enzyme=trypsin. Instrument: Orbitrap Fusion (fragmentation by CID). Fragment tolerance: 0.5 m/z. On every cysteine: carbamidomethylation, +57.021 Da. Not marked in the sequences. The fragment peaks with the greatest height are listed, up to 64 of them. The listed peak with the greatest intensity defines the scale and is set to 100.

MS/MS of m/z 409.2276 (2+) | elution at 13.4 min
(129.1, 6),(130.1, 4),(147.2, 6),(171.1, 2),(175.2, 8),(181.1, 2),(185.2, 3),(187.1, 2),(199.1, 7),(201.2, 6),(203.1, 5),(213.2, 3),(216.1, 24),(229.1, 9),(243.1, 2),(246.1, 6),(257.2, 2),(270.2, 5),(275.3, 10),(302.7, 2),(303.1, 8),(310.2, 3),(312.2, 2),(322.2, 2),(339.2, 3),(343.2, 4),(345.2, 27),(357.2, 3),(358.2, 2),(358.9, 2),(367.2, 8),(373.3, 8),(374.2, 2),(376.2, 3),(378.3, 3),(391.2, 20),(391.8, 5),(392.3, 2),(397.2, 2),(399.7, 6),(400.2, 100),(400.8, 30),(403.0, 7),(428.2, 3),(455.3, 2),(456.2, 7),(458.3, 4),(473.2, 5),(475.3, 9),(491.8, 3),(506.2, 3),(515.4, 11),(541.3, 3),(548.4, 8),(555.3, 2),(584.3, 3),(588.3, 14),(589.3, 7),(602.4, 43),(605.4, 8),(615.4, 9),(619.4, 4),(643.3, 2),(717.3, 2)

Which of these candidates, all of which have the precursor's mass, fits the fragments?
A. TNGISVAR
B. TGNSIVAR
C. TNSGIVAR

Candidate C.

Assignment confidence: high, 99%
Fragment ions: 175.2 y1; 199.1 b2-NH3; 216.1 b2; 229.1 y2-NH3; 246.1 y2; 275.3 a3; 303.1 b3; 343.2 b4-NH3; 345.2 y3; 400.2 precursor-H2O(2+); 455.3 b5-H2O; 456.2 b5-NH3; 458.3 y4; 473.2 b5; 515.4 y5; 555.3 b6-NH3; 602.4 y6; 615.4 a7; 643.3 b7